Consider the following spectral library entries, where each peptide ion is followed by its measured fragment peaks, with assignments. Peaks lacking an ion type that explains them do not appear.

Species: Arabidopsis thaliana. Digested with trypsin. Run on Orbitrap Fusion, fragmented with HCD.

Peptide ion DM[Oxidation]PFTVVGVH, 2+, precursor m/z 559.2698
855.488(100) y8
156.079(84) y1
611.362(61) y6
263.074(52) b2
312.172(52) y3
419.241(44) y8-H2O++
428.247(44) y8++
411.240(41) y4
120.082(32) immonium F
510.313(21) y5
110.072(19) immonium H
758.430(18) y7
Reliability: 99%